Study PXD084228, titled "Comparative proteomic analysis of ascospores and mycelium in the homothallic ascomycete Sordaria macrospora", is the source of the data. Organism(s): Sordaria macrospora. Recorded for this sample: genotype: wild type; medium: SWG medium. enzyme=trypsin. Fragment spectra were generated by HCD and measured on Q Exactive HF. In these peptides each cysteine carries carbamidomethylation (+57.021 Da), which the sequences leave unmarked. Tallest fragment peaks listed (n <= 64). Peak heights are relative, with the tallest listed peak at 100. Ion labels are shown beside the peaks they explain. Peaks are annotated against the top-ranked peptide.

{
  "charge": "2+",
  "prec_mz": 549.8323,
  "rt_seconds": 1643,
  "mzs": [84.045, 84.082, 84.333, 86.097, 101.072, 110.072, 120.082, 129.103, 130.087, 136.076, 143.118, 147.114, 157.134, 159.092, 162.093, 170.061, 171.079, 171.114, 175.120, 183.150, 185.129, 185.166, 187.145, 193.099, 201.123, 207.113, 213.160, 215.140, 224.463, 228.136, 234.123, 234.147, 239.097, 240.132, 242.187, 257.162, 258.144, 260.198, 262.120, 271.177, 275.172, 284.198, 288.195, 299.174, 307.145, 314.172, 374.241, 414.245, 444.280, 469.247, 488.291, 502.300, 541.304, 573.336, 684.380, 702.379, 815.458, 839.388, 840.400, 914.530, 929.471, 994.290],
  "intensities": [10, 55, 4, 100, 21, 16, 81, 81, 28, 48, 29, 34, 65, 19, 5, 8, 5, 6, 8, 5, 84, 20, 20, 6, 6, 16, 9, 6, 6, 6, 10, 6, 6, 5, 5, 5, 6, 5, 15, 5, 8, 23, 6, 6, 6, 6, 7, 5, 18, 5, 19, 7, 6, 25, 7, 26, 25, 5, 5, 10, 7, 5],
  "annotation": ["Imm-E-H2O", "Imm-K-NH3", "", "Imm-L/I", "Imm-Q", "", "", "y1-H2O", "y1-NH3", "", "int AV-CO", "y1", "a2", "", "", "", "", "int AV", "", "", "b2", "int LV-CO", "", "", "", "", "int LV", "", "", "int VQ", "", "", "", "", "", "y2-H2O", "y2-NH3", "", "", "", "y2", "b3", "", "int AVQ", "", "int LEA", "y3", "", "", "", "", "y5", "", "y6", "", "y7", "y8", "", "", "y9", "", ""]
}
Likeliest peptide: ALVLEAGAVQK
Assignment confidence: 99%
Mods: none | Molecular formula: C49H87N13O15 | Calculated monoisotopic mass: 1097.6445 Da | Precursor error: +5.1 ppm | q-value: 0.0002 | Source protein: Vacuolar protein 8 (SMACR_07040, A0A8S8ZXH0) | Position in protein: 372-382 | Protein's organism: Sordaria macrospora